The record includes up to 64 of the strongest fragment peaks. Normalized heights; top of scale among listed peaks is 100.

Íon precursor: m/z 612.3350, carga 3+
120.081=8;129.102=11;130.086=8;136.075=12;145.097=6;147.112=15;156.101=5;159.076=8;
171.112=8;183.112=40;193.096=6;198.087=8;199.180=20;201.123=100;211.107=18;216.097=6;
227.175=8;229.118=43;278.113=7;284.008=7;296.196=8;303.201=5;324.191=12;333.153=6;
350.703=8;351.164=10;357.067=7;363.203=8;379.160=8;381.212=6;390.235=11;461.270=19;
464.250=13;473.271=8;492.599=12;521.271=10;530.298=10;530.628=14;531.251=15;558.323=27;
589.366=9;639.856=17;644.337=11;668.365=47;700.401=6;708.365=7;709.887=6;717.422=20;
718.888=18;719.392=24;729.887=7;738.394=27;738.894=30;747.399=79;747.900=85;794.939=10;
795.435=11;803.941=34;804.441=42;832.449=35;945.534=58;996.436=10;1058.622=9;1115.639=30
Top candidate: EVIGTGYGILDQKASGVK
Conf.: very high, 99%
Other candidates: -
Modified residues: none
Molecular formula: C81H135N21O27
Calculated monoisotopic mass: 1833.9836 Da
Precursor mass error: -0.2 ppm
Matched intensity: 82%
Species: Homo sapiens
Identified fragments:
a2: 201.123
y15++ iso1: 747.900
y15++: 747.399
y9: 945.534
y13++: 668.365
b2: 229.118
y16++ iso1: 804.441
y8: 832.449
y16++: 803.941
y15-H2O++ iso1: 738.894
y11: 1115.639
y11++: 558.323
y15-H2O++: 738.394
y14++ iso1: 719.392
IL-CO internal: 199.180
y7: 717.422
y5: 461.270
y14++: 718.888
b2-H2O: 211.107
y12++: 639.856
y1: 147.112
b3-H2O: 324.191
imm(Y): 136.075
y16-NH3++: 795.435
y4: 390.235
y1-H2O: 129.102
y16-H2O++: 794.939
y6: 589.366
y10: 1058.622
y9++: 473.271
GTG-H2O internal: 198.087
IG internal: 171.112
GT internal: 159.076
IL internal: 227.175
GTGY internal: 379.160
y7-NH3++: 350.703
y1-NH3: 130.086
GYG internal: 278.113
GTG internal: 216.097
y7-NH3: 700.401
y14-H2O++: 709.887
b4-H2O: 381.212
y3: 303.201

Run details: organism=Homo sapiens. Protease: trypsin. The technique used to fragment the peptides was HCD.